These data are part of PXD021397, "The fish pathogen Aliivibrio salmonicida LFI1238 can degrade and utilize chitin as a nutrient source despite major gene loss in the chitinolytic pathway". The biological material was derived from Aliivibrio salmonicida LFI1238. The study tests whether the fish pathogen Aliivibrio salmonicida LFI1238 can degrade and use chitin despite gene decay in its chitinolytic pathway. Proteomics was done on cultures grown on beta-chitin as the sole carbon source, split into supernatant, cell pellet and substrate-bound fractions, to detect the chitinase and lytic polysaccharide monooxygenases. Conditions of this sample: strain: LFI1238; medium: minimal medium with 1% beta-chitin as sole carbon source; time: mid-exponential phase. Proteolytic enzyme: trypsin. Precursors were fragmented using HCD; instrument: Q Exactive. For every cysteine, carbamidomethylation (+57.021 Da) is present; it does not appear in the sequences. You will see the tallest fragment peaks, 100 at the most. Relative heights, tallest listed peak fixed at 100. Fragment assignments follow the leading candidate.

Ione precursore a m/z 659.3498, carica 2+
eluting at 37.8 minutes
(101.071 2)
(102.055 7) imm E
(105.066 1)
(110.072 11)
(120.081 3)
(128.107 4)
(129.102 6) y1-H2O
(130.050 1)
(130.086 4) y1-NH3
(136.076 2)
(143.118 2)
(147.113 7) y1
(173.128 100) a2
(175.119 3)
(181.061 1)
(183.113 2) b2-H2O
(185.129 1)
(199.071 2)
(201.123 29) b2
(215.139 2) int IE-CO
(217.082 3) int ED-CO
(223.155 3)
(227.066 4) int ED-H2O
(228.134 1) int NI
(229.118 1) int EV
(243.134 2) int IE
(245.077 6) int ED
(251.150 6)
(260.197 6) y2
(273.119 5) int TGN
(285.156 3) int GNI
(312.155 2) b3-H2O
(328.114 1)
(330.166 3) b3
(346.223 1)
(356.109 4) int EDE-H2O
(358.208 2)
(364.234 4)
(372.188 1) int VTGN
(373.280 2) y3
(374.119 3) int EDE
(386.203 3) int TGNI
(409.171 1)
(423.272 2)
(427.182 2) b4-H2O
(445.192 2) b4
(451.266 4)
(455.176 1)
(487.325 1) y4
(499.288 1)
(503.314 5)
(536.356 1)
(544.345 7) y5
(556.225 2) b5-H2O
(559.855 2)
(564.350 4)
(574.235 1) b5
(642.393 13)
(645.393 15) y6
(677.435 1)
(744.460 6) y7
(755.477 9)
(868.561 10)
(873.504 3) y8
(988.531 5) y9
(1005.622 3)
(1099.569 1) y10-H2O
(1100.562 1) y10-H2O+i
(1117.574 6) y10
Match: SIEDEVTGNILK (99%)
Modifications: none | Formula: C56H96N14O22 | Error: +2.0 ppm | Share of listed intensity explained: 70% | Backbone bonds with an ion: 10 of 11 | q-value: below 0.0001 | Source protein: N-succinylarginine dihydrolase (astB, B6EQ59) | Measured neutral mass: 1316.685 Da
Another precursor seems to contribute: TVLHLIPSGILR, 2+, precursor 659.91. Ions: y1 175.119, b4 451.266, b5 564.350, y6 642.393, b6 677.435, y7 755.477, y8 868.561, y9 1005.622